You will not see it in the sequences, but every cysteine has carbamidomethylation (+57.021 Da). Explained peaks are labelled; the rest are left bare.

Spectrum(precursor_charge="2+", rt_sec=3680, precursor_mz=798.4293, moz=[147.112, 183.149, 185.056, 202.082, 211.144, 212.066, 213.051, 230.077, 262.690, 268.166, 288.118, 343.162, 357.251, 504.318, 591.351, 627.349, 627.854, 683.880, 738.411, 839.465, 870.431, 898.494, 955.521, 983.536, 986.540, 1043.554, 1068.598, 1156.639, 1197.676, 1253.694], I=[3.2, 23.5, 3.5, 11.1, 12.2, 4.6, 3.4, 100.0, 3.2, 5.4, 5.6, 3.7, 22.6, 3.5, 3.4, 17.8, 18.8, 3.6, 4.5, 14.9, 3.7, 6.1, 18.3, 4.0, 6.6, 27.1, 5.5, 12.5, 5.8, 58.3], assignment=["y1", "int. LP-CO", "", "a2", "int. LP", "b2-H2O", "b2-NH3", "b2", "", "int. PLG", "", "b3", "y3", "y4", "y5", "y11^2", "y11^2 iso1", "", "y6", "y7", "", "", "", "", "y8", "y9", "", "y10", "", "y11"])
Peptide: DNLPLGFTFSFPLK
How sure: high
PTMs: none
Calculated mass: 1594.8395 Da
Mass error: +2.8 ppm
Share of listed intensity explained: 86%
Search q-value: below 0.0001
Organism: Nezara viridula
Neutral mass: 1594.844 Da

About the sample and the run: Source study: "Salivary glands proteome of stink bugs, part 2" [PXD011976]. The sample originates from Nezara viridula. For digestion, trypsin was used. Measured on Q Exactive Plus.